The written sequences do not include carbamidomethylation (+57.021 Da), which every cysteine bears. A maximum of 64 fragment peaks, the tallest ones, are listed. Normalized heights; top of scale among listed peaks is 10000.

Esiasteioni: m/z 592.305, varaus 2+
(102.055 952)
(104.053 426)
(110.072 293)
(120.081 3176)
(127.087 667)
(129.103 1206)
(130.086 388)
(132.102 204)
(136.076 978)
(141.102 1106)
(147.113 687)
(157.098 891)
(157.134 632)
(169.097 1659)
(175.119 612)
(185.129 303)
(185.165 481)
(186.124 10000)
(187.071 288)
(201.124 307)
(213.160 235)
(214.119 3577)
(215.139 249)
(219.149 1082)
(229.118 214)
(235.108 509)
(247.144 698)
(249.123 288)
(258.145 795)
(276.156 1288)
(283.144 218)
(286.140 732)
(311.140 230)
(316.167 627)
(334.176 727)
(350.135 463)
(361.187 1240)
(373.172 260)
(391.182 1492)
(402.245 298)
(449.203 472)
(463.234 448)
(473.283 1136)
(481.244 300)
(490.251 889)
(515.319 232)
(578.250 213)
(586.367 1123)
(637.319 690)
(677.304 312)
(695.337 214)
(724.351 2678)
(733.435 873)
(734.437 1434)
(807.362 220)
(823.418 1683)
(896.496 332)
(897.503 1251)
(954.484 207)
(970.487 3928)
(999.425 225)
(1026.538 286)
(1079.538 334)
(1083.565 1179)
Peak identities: 102.055 [Imm-E], 120.081 [Imm-F], 129.103 [y1-H2O], 130.086 [y1-NH3], 147.113 [y1], 186.124 [a2], 214.119 [b2], 219.149 [int(VF-CO)], 235.108 [int(SF)], 247.144 [int(VF)], 258.145 [y2-H2O], 276.156 [y2], 316.167 [int(FVS-H2O)], 334.176 [int(FVS)], 361.187 [b3], 373.172 [y3-H2O], 391.182 [y3], 449.203 [int(SFVD)], 481.244 [int(FVSF)], 490.251 [y4], 637.319 [y5], 724.351 [y6], 823.418 [y7], 970.487 [y8]
Assignment: NVFVSFVDEK (very strong)
Mods: none | Theoretical neutral mass: 1182.5921 Da | Explained intensity: 64% | Backbone bonds with an ion: 8 of 9 | Order not fixed by the main ion series: N1-V2

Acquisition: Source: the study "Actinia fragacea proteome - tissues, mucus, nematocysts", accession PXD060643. Organism: Actinia fragacea. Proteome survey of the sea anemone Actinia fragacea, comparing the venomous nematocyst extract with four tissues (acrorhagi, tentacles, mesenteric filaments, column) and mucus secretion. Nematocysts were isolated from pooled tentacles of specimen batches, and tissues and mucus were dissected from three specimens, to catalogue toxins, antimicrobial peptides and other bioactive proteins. Protein cleavage by trypsin. Spectra were acquired by HCD fragmentation; the instrument was Q Exactive HF.